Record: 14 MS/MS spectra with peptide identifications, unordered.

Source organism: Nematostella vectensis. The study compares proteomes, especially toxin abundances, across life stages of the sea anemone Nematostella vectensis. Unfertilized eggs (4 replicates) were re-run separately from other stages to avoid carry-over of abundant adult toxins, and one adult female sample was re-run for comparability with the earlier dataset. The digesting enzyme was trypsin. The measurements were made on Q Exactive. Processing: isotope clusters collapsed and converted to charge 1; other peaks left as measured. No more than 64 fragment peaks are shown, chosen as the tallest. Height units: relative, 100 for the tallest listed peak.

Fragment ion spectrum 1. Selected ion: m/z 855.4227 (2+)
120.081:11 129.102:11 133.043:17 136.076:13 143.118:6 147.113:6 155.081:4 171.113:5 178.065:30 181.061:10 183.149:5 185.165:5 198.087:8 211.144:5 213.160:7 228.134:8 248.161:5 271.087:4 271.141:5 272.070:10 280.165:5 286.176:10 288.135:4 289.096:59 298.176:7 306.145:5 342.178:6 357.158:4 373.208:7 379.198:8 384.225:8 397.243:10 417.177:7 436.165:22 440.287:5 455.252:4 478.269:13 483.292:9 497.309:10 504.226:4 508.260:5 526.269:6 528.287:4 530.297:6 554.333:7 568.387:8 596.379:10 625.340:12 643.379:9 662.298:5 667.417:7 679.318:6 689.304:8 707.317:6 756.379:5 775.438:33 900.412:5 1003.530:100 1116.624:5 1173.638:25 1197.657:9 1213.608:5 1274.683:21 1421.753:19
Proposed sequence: C(+57.02)QFTGLPMPTVVMTK [almost certain, 99%]
Chemical formula: C75H124N18O21S3; Error: -2.5 ppm; Intensity explained: 65%; Backbone bonds with an ion: 10 of 14
Fragment ions:
120.081 11 immonium F
129.102 11 y1-18
133.043 17 a1
136.076 13 none
143.118 6 internal-GL-28
147.113 6 y1
155.081 4 none
171.113 5 internal-GL
178.065 30 none
181.061 10 none
183.149 5 internal-LP-28
185.165 5 none
198.087 8 none
211.144 5 internal-LP
213.160 7 none
228.134 8 none
248.161 5 y2
271.087 4 b2-18
271.141 5 none
272.070 10 b2-17
280.165 5 internal-PTV-18
286.176 10 none
288.135 4 internal-FTG-18
289.096 59 b2
298.176 7 internal-PTV
306.145 5 internal-FTG
342.178 6 none
357.158 4 none
373.208 7 none
379.198 8 y3
384.225 8 none
397.243 10 internal-PTVV
417.177 7 none
436.165 22 b3
440.287 5 none
455.252 4 none
478.269 13 y4
483.292 9 none
497.309 10 none
504.226 4 none
508.260 5 none
526.269 6 internal-PMPTV
528.287 4 internal-PTVVM
530.297 6 none
554.333 7 none
568.387 8 none
596.379 10 none
625.340 12 internal-PMPTVV
643.379 9 none
662.298 5 none
667.417 7 none
679.318 6 a6
689.304 8 b6-18
707.317 6 b6
756.379 5 none
775.438 33 y7
900.412 5 none
1003.530 100 y9
1116.624 5 y10
1173.638 25 y11
1197.657 9 none
1213.608 5 none
1274.683 21 y12
1421.753 19 y13

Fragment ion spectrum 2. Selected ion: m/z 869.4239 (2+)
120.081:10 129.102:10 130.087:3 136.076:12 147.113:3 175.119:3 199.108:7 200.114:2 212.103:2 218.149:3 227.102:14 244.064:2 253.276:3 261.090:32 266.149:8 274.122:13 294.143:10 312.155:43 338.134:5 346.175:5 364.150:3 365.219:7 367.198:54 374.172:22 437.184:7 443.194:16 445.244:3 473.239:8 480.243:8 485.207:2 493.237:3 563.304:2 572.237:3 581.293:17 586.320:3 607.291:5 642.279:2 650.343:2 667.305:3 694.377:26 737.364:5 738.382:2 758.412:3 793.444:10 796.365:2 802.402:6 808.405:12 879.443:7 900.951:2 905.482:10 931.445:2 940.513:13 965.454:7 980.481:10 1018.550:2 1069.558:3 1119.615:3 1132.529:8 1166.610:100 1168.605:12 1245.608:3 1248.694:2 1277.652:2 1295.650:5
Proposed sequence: (-17.03)-QSLMEPEFVLTDFAK [almost certain, 99%]
Chemical formula: C80H120N16O25S; Error: +0.1 ppm; Intensity explained: 62%; Backbone bonds with an ion: 12 of 14
Fragment ions:
120.081 10 immonium F
129.102 10 y1-18
130.087 3 y1-17
136.076 12 none
147.113 3 y1
175.119 3 none
199.108 7 internal-EP-28
200.114 2 none
212.103 2 none
218.149 3 y2
227.102 14 internal-EP
244.064 2 none
253.276 3 none
261.090 32 internal-ME
266.149 8 none
274.122 13 none
294.143 10 b3-18
312.155 43 b3
338.134 5 none
346.175 5 none
364.150 3 internal-TDF
365.219 7 y3
367.198 54 none
374.172 22 internal-LME
437.184 7 none
443.194 16 b4
445.244 3 none
473.239 8 internal-PEFV
480.243 8 y4
485.207 2 none
493.237 3 none
563.304 2 none
572.237 3 b5
581.293 17 y5
586.320 3 internal-PEFVL
607.291 5 none
642.279 2 none
650.343 2 none
667.305 3 none
694.377 26 y6
737.364 5 none
738.382 2 none
758.412 3 none
793.444 10 y7
796.365 2 none
802.402 6 none
808.405 12 none
879.443 7 none
900.951 2 none
905.482 10 none
931.445 2 none
940.513 13 y8
965.454 7 none
980.481 10 none
1018.550 2 none
1069.558 3 y9
1119.615 3 none
1132.529 8 none
1166.610 100 y10
1168.605 12 none
1245.608 3 none
1248.694 2 none
1277.652 2 y11-18
1295.650 5 y11

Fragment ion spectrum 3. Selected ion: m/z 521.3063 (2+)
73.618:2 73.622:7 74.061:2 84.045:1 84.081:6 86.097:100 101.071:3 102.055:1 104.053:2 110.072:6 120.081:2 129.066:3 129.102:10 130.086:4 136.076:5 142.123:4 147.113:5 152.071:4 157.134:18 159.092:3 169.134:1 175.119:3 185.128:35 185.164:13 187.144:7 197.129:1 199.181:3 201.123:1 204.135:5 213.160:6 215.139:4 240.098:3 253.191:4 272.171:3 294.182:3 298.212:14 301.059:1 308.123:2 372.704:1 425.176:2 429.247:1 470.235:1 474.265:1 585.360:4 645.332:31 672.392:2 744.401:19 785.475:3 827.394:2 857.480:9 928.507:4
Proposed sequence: IALVGNNGVGK [almost certain, 99%]
Chemical formula: C45H80N14O14; Error: +0.2 ppm; Intensity explained: 73%; Backbone bonds with an ion: 6 of 10
Fragment ions:
73.618 2 none
73.622 7 none
74.061 2 none
84.045 1 none
84.081 6 immonium K-17
86.097 100 immonium L/I
101.071 3 none
102.055 1 none
104.053 2 none
110.072 6 none
120.081 2 none
129.066 3 none
129.102 10 y1-18
130.086 4 y1-17
136.076 5 none
142.123 4 none
147.113 5 y1
152.071 4 none
157.134 18 a2
159.092 3 none
169.134 1 none
175.119 3 none
185.128 35 b2
185.164 13 internal-LV-28
187.144 7 none
197.129 1 none
199.181 3 none
201.123 1 none
204.135 5 y2
213.160 6 internal-LV
215.139 4 none
240.098 3 none
253.191 4 none
272.171 3 none
294.182 3 none
298.212 14 b3
301.059 1 none
308.123 2 none
372.704 1 y8^2+
425.176 2 none
429.247 1 y9^2+
470.235 1 none
474.265 1 y5
585.360 4 none
645.332 31 y7
672.392 2 none
744.401 19 y8
785.475 3 none
827.394 2 none
857.480 9 y9
928.507 4 none

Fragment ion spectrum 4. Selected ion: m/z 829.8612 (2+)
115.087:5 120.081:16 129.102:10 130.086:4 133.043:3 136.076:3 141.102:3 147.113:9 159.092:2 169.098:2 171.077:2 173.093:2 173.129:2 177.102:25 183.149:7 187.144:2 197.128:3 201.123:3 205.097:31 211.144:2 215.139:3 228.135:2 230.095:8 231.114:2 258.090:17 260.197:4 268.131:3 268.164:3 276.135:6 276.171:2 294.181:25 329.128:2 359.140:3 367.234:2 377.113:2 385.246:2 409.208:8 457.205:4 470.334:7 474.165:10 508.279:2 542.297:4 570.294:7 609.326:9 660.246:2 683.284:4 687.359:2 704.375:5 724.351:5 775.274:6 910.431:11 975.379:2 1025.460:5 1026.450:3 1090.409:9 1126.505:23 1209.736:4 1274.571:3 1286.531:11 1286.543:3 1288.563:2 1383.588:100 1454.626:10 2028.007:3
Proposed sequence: GFAPC(+57.02)TDWDTVDFK [almost certain, 99%]
Chemical formula: C75H103N17O24S; Error: -0.2 ppm; Intensity explained: 78%; Backbone bonds with an ion: 12 of 13
Fragment ions:
115.087 5 none
120.081 16 immonium F
129.102 10 y1-18
130.086 4 y1-17
133.043 3 immonium C(cam)
136.076 3 none
141.102 3 internal-AP-28
147.113 9 y1
159.092 2 immonium W
169.098 2 internal-AP
171.077 2 none
173.093 2 none
173.129 2 internal-TV-28
177.102 25 a2
183.149 7 none
187.144 2 none
197.128 3 none
201.123 3 internal-TV
205.097 31 b2
211.144 2 none
215.139 3 none
228.135 2 none
230.095 8 internal-PC(+57.02)-28
231.114 2 none
258.090 17 internal-PC(+57.02)
260.197 4 none
268.131 3 none
268.164 3 none
276.135 6 b3
276.171 2 y2-18
294.181 25 y2
329.128 2 internal-APC(+57.02)
359.140 3 internal-PC(+57.02)T
367.234 2 none
377.113 2 internal-C(+57.02)TD
385.246 2 none
409.208 8 y3
457.205 4 none
470.334 7 none
474.165 10 internal-PC(+57.02)TD
508.279 2 y4
542.297 4 none
570.294 7 none
609.326 9 y5
660.246 2 internal-PC(+57.02)TDW
683.284 4 none
687.359 2 none
704.375 5 none
724.351 5 y6
775.274 6 internal-PC(+57.02)TDWD
910.431 11 y7
975.379 2 none
1025.460 5 y8
1026.450 3 none
1090.409 9 none
1126.505 23 y9
1209.736 4 none
1274.571 3 none
1286.531 11 y10
1286.543 3 none
1288.563 2 none
1383.588 100 y11
1454.626 10 y12
2028.007 3 none

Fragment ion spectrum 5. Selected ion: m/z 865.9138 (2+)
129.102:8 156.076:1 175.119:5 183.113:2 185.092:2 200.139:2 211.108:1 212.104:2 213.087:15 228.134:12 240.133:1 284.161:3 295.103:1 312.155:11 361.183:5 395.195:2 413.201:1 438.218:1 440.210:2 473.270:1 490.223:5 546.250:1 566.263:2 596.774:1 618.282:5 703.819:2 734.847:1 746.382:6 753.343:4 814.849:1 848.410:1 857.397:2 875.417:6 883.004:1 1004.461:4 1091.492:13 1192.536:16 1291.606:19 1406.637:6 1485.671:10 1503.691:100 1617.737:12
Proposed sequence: INPDVTSEEKQEGER [almost certain, 99%]
Chemical formula: C70H115N21O30; Error: +0.7 ppm; Intensity explained: 90%; Backbone bonds with an ion: 13 of 14
Fragment ions:
129.102 8 none
156.076 1 none
175.119 5 y1
183.113 2 none
185.092 2 internal-PD-28
200.139 2 a2
211.108 1 b2-17
212.104 2 internal-NP
213.087 15 internal-PD
228.134 12 b2
240.133 1 none
284.161 3 none
295.103 1 none
312.155 11 internal-PDV
361.183 5 y3
395.195 2 none
413.201 1 internal-PDVT
438.218 1 y7^2+
440.210 2 b4
473.270 1 none
490.223 5 y4
546.250 1 y9^2+
566.263 2 none
596.774 1 y10^2+
618.282 5 y5
703.819 2 y12^2+
734.847 1 none
746.382 6 y6
753.343 4 none
814.849 1 none
848.410 1 none
857.397 2 parent-17^2+
875.417 6 y7
883.004 1 none
1004.461 4 y8
1091.492 13 y9
1192.536 16 y10
1291.606 19 y11
1406.637 6 y12
1485.671 10 y13-18
1503.691 100 y13
1617.737 12 y14

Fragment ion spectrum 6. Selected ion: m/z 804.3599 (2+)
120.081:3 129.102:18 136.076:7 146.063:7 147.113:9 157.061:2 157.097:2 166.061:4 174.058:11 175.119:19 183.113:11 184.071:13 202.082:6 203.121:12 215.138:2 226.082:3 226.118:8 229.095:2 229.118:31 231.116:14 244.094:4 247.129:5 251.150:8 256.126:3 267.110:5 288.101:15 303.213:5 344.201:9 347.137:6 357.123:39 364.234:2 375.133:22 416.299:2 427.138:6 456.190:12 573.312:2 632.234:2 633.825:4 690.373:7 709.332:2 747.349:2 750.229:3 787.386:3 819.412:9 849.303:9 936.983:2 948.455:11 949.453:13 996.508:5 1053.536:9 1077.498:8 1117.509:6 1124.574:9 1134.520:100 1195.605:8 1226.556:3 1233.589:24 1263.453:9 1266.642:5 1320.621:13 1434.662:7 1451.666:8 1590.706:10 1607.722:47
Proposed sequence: (+42.01)-MNSVGEEC(+57.02)NELKR [almost certain, 99%]
Chemical formula: C63H106N20O25S2; Error: -1.7 ppm; Intensity explained: 60%; Backbone bonds with an ion: 10 of 12
Fragment ions:
120.081 3 none
129.102 18 internal-VG-28
136.076 7 none
146.063 7 a1
147.113 9 none
157.061 2 none
157.097 2 internal-VG
166.061 4 none
174.058 11 b1
175.119 19 y1
183.113 11 none
184.071 13 internal-NS-18
202.082 6 internal-NS
203.121 12 none
215.138 2 none
226.082 3 internal-NE-18
226.118 8 none
229.095 2 none
229.118 31 none
231.116 14 none
244.094 4 internal-NE
247.129 5 none
251.150 8 none
256.126 3 none
267.110 5 none
288.101 15 b2
303.213 5 y2
344.201 9 none
347.137 6 a3
357.123 39 b3-18
364.234 2 none
375.133 22 b3
416.299 2 y3
427.138 6 none
456.190 12 b4-18
573.312 2 none
632.234 2 none
633.825 4 none
690.373 7 none
709.332 2 none
747.349 2 none
750.229 3 none
787.386 3 none
819.412 9 y6
849.303 9 none
936.983 2 none
948.455 11 y7
949.453 13 none
996.508 5 none
1053.536 9 none
1077.498 8 y8
1117.509 6 none
1124.574 9 none
1134.520 100 y9
1195.605 8 none
1226.556 3 none
1233.589 24 y10
1263.453 9 none
1266.642 5 none
1320.621 13 y11
1434.662 7 y12
1451.666 8 none
1590.706 10 none
1607.722 47 parent

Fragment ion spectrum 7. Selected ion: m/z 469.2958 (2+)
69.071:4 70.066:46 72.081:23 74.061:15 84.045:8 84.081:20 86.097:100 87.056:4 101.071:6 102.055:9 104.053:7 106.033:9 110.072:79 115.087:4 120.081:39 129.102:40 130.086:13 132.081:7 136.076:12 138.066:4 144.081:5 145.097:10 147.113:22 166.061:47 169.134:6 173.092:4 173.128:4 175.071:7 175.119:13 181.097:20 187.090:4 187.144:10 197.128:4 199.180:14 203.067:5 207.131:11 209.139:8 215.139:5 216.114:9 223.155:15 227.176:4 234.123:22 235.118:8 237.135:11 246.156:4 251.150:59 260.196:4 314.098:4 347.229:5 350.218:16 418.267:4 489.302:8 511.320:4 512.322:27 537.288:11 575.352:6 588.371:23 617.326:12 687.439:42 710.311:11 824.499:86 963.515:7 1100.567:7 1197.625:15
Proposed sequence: IHVVAASLK [almost certain, 99%]
Chemical formula: C43H76N12O11; Error: +1.5 ppm; Intensity explained: 54%; Backbone bonds with an ion: 8 of 8
Fragment ions:
69.071 4 none
70.066 46 none
72.081 23 immonium V
74.061 15 none
84.045 8 none
84.081 20 immonium K-17
86.097 100 immonium L/I
87.056 4 none
101.071 6 none
102.055 9 none
104.053 7 none
106.033 9 none
110.072 79 immonium H
115.087 4 none
120.081 39 none
129.102 40 y1-18
130.086 13 y1-17
132.081 7 none
136.076 12 none
138.066 4 none
144.081 5 none
145.097 10 none
147.113 22 y1
166.061 47 none
169.134 6 none
173.092 4 none
173.128 4 none
175.071 7 none
175.119 13 none
181.097 20 none
187.090 4 none
187.144 10 none
197.128 4 none
199.180 14 none
203.067 5 none
207.131 11 none
209.139 8 internal-HV-28
215.139 5 none
216.114 9 none
223.155 15 a2
227.176 4 none
234.123 22 none
235.118 8 none
237.135 11 internal-HV
246.156 4 none
251.150 59 b2
260.196 4 y2
314.098 4 none
347.229 5 y3
350.218 16 b3
418.267 4 y4
489.302 8 y5
511.320 4 none
512.322 27 none
537.288 11 none
575.352 6 none
588.371 23 y6
617.326 12 none
687.439 42 y7
710.311 11 none
824.499 86 y8
963.515 7 none
1100.567 7 none
1197.625 15 none

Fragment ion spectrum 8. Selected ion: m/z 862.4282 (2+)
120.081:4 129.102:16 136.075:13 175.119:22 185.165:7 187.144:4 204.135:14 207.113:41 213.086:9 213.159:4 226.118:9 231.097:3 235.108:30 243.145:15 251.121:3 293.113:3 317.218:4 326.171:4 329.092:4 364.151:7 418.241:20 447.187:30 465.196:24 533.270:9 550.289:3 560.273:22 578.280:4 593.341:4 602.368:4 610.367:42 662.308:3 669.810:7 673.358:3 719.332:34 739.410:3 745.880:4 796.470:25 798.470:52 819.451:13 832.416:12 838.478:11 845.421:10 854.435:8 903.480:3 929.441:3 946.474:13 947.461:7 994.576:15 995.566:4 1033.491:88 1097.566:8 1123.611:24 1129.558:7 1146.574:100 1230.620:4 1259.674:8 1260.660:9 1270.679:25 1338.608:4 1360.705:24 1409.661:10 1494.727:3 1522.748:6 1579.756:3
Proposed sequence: AYETILSNIGEDKDR [almost certain, 99%]
Chemical formula: C73H118N20O28; Error: -0.3 ppm; Intensity explained: 55%; Backbone bonds with an ion: 11 of 14
Fragment ions:
120.081 4 none
129.102 16 none
136.075 13 immonium Y
175.119 22 y1
185.165 7 none
187.144 4 none
204.135 14 none
207.113 41 a2
213.086 9 internal-ET-18
213.159 4 none
226.118 9 none
231.097 3 internal-ET
235.108 30 b2
243.145 15 none
251.121 3 none
293.113 3 internal-YE
317.218 4 none
326.171 4 none
329.092 4 none
364.151 7 b3
418.241 20 y3
447.187 30 b4-18
465.196 24 b4
533.270 9 y4
550.289 3 a5
560.273 22 b5-18
578.280 4 b5
593.341 4 none
602.368 4 none
610.367 42 none
662.308 3 y5
669.810 7 none
673.358 3 b6-18
719.332 34 y6
739.410 3 none
745.880 4 none
796.470 25 none
798.470 52 none
819.451 13 none
832.416 12 y7
838.478 11 none
845.421 10 none
854.435 8 none
903.480 3 none
929.441 3 y8-17
946.474 13 none
947.461 7 none
994.576 15 none
995.566 4 none
1033.491 88 y9
1097.566 8 none
1123.611 24 none
1129.558 7 y10-17
1146.574 100 y10
1230.620 4 none
1259.674 8 none
1260.660 9 none
1270.679 25 none
1338.608 4 none
1360.705 24 y12
1409.661 10 none
1494.727 3 none
1522.748 6 none
1579.756 3 none

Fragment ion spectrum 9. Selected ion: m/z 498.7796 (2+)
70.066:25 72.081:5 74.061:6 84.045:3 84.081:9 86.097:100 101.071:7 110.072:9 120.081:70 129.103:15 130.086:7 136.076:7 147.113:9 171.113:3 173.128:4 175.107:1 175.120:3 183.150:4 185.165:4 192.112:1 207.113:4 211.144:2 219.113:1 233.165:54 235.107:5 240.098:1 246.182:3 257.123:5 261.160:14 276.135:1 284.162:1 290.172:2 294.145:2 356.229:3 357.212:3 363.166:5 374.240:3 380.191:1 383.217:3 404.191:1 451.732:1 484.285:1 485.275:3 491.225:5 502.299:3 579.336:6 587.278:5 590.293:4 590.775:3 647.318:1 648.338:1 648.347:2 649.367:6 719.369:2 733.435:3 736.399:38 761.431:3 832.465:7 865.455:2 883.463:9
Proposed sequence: LFSFQQVK [almost certain, 99%]
Chemical formula: C48H73N11O12; Error: +0.6 ppm; Intensity explained: 77%; Backbone bonds with an ion: 7 of 7
Fragment ions:
70.066 25 none
72.081 5 immonium V
74.061 6 none
84.045 3 immonium Q-17
84.081 9 immonium K-17
86.097 100 immonium L/I
101.071 7 immonium Q
110.072 9 none
120.081 70 immonium F
129.103 15 y1-18
130.086 7 y1-17
136.076 7 none
147.113 9 y1
171.113 3 none
173.128 4 none
175.107 1 none
175.120 3 none
183.150 4 none
185.165 4 none
192.112 1 none
207.113 4 internal-FS-28
211.144 2 none
219.113 1 none
233.165 54 a2
235.107 5 internal-FS
240.098 1 none
246.182 3 y2
257.123 5 internal-QQ
261.160 14 b2
276.135 1 internal-FQ
284.162 1 none
290.172 2 none
294.145 2 none
356.229 3 y3-18
357.212 3 y3-17
363.166 5 internal-SFQ
374.240 3 y3
380.191 1 none
383.217 3 none
404.191 1 internal-FQQ
451.732 1 none
484.285 1 y4-18
485.275 3 y4-17
491.225 5 internal-SFQQ
502.299 3 y4
579.336 6 none
587.278 5 none
590.293 4 none
590.775 3 none
647.318 1 none
648.338 1 none
648.347 2 none
649.367 6 y5
719.369 2 y6-17
733.435 3 none
736.399 38 y6
761.431 3 none
832.465 7 none
865.455 2 y7-18
883.463 9 y7

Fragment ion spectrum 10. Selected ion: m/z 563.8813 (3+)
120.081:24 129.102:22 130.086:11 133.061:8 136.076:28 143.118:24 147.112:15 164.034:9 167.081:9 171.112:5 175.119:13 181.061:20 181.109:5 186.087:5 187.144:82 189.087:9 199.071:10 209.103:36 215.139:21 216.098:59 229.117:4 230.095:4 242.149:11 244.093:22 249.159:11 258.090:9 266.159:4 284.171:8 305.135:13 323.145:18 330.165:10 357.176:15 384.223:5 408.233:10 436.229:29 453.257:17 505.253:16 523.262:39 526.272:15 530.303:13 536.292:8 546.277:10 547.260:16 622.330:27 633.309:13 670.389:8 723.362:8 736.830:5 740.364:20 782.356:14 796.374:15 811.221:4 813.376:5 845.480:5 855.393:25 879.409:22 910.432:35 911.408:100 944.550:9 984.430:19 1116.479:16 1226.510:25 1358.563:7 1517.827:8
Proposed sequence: C(+57.02)DSM(+15.99)DDAPC(+57.02)VGGSFR [highly likely, 90%]
Chemical formula: C65H100N20O27S3; Error: -0.5 ppm; Intensity explained: 14%; Backbone bonds with an ion: 5 of 14
Fragment ions:
120.081 24 immonium F
129.102 22 none
130.086 11 none
133.061 8 none
136.076 28 none
143.118 24 none
147.112 15 none
164.034 9 none
167.081 9 none
171.112 5 none
175.119 13 y1
181.061 20 none
181.109 5 none
186.087 5 none
187.144 82 none
189.087 9 none
199.071 10 none
209.103 36 none
215.139 21 none
216.098 59 none
229.117 4 none
230.095 4 none
242.149 11 none
244.093 22 none
249.159 11 none
258.090 9 none
266.159 4 none
284.171 8 none
305.135 13 none
323.145 18 none
330.165 10 none
357.176 15 none
384.223 5 none
408.233 10 none
436.229 29 none
453.257 17 none
505.253 16 y5-18
523.262 39 y5
526.272 15 none
530.303 13 none
536.292 8 none
546.277 10 none
547.260 16 none
622.330 27 y6
633.309 13 none
670.389 8 none
723.362 8 none
736.830 5 none
740.364 20 none
782.356 14 y7
796.374 15 none
811.221 4 b7
813.376 5 none
845.480 5 none
855.393 25 none
879.409 22 y8
910.432 35 none
911.408 100 none
944.550 9 none
984.430 19 none
1116.479 16 none
1226.510 25 none
1358.563 7 none
1517.827 8 none

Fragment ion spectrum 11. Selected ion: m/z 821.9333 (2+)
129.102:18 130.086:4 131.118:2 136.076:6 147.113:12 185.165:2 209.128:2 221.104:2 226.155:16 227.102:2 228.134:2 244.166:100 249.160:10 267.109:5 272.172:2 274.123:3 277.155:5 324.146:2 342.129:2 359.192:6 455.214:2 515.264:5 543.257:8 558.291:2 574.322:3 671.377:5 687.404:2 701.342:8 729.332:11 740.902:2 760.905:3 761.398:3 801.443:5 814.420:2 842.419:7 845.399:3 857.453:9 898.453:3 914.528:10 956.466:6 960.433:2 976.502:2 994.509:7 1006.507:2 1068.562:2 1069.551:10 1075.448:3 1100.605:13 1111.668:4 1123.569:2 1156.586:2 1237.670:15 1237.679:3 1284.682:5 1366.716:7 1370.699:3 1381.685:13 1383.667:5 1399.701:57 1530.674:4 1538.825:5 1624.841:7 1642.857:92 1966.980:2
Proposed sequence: YLEHWLNLSKDPK [almost certain, 99%]
Chemical formula: C77H115N19O21; Error: +0.3 ppm; Intensity explained: 82%; Backbone bonds with an ion: 11 of 12
Fragment ions:
129.102 18 y1-18
130.086 4 y1-17
131.118 2 none
136.076 6 immonium Y
147.113 12 y1
185.165 2 none
209.128 2 none
221.104 2 none
226.155 16 y2-18
227.102 2 none
228.134 2 internal-LN
244.166 100 y2
249.160 10 a2
267.109 5 internal-EH
272.172 2 none
274.123 3 none
277.155 5 b2
324.146 2 internal-HW
342.129 2 none
359.192 6 y3
455.214 2 none
515.264 5 a4
543.257 8 b4
558.291 2 none
574.322 3 y5
671.377 5 none
687.404 2 y6
701.342 8 a5
729.332 11 b5
740.902 2 none
760.905 3 none
761.398 3 none
801.443 5 y7
814.420 2 a6
842.419 7 b6
845.399 3 none
857.453 9 none
898.453 3 none
914.528 10 y8
956.466 6 b7
960.433 2 none
976.502 2 none
994.509 7 none
1006.507 2 none
1068.562 2 none
1069.551 10 b8
1075.448 3 none
1100.605 13 y9
1111.668 4 none
1123.569 2 none
1156.586 2 b9
1237.670 15 y10
1237.679 3 none
1284.682 5 b10
1366.716 7 y11
1370.699 3 none
1381.685 13 b11-18
1383.667 5 none
1399.701 57 b11
1530.674 4 none
1538.825 5 none
1624.841 7 none
1642.857 92 parent
1966.980 2 none

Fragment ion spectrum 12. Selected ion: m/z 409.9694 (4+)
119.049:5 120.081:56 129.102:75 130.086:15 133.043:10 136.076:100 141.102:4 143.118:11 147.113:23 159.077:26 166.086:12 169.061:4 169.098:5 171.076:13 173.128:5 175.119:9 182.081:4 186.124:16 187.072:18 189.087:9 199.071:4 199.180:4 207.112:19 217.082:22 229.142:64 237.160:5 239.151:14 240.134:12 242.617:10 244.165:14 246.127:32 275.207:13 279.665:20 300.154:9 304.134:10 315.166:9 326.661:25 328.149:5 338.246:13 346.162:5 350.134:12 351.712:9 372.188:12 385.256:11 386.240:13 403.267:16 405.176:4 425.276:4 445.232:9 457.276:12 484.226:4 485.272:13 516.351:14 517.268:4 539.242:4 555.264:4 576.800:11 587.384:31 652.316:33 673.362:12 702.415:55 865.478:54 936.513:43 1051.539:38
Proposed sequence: GKEGITDAYDAIQKK [almost certain, 99%]
Chemical formula: C71H117N19O25; Error: +1.0 ppm; Intensity explained: 60%; Backbone bonds with an ion: 13 of 14
Fragment ions:
119.049 5 none
120.081 56 none
129.102 75 y1-18
130.086 15 y1-17
133.043 10 none
136.076 100 immonium Y
141.102 4 none
143.118 11 none
147.113 23 y1
159.077 26 internal-EG-28
166.086 12 none
169.061 4 internal-EG-18
169.098 5 b2-17
171.076 13 none
173.128 5 none
175.119 9 none
182.081 4 none
186.124 16 b2
187.072 18 internal-EG
189.087 9 internal-TD-28
199.071 4 internal-TD-18
199.180 4 none
207.112 19 none
217.082 22 internal-TD
229.142 64 none
237.160 5 none
239.151 14 none
240.134 12 none
242.617 10 none
244.165 14 none
246.127 32 none
275.207 13 y2
279.665 20 none
300.154 9 internal-EGI
304.134 10 none
315.166 9 b3
326.661 25 none
328.149 5 none
338.246 13 none
346.162 5 none
350.134 12 internal-DAY
351.712 9 y6^2+
372.188 12 b4
385.256 11 y3-18
386.240 13 y3-17
403.267 16 y3
405.176 4 none
425.276 4 none
445.232 9 none
457.276 12 a5
484.226 4 none
485.272 13 b5
516.351 14 y4
517.268 4 y9-18^2+
539.242 4 none
555.264 4 none
576.800 11 y10^2+
587.384 31 y5
652.316 33 none
673.362 12 none
702.415 55 y6
865.478 54 y7
936.513 43 y8
1051.539 38 y9

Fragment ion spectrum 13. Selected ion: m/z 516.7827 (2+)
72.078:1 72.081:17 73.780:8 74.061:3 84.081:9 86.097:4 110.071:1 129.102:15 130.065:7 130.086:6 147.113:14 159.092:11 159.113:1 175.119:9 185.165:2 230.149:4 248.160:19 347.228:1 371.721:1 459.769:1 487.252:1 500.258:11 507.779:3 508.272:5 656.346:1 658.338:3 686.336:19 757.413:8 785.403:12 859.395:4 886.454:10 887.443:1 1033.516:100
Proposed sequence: RGASQWVTK [highly likely, 95%]
Chemical formula: C45H73N15O13; Error: -0.4 ppm; Intensity explained: 55%; Backbone bonds with an ion: 4 of 8
Fragment ions:
72.078 1 none
72.081 17 immonium V
73.780 8 none
74.061 3 immonium T
84.081 9 immonium K-17
86.097 4 none
110.071 1 none
129.102 15 y1-18
130.065 7 none
130.086 6 y1-17
147.113 14 y1
159.092 11 immonium W
159.113 1 none
175.119 9 none
185.165 2 none
230.149 4 y2-18
248.160 19 y2
347.228 1 y3
371.721 1 none
459.769 1 none
487.252 1 none
500.258 11 b5
507.779 3 parent-18^2+
508.272 5 parent-17^2+
656.346 1 none
658.338 3 a6
686.336 19 b6
757.413 8 a7
785.403 12 b7
859.395 4 none
886.454 10 b8
887.443 1 none
1033.516 100 none

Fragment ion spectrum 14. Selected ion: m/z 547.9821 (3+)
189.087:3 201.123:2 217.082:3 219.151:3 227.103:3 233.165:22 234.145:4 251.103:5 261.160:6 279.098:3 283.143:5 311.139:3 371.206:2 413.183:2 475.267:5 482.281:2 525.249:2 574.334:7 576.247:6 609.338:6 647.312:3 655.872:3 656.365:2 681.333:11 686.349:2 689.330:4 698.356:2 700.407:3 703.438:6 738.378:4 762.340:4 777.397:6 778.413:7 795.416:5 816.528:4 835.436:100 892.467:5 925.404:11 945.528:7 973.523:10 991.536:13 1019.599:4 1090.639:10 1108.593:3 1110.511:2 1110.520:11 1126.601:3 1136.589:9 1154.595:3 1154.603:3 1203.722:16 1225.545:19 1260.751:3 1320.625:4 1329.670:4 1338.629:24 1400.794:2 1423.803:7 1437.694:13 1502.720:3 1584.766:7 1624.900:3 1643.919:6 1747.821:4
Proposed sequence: GRPAKPDALLALYGLS [highly likely, 90%]
Chemical formula: C75H124N20O21; Error: -0.3 ppm; Intensity explained: 8%; Backbone bonds with an ion: 4 of 15
Fragment ions:
189.087 3 none
201.123 2 y2-18
217.082 3 none
219.151 3 none
227.103 3 none
233.165 22 none
234.145 4 none
251.103 5 none
261.160 6 none
279.098 3 none
283.143 5 none
311.139 3 none
371.206 2 none
413.183 2 none
475.267 5 none
482.281 2 none
525.249 2 none
574.334 7 none
576.247 6 none
609.338 6 none
647.312 3 none
655.872 3 none
656.365 2 none
681.333 11 none
686.349 2 none
689.330 4 none
698.356 2 none
700.407 3 none
703.438 6 none
738.378 4 none
762.340 4 none
777.397 6 none
778.413 7 none
795.416 5 none
816.528 4 none
835.436 100 none
892.467 5 none
925.404 11 none
945.528 7 none
973.523 10 none
991.536 13 none
1019.599 4 b10
1090.639 10 b11
1108.593 3 none
1110.511 2 none
1110.520 11 none
1126.601 3 none
1136.589 9 none
1154.595 3 none
1154.603 3 none
1203.722 16 b12
1225.545 19 none
1260.751 3 none
1320.625 4 none
1329.670 4 none
1338.629 24 none
1400.794 2 none
1423.803 7 b14
1437.694 13 none
1502.720 3 none
1584.766 7 none
1624.900 3 none
1643.919 6 none
1747.821 4 none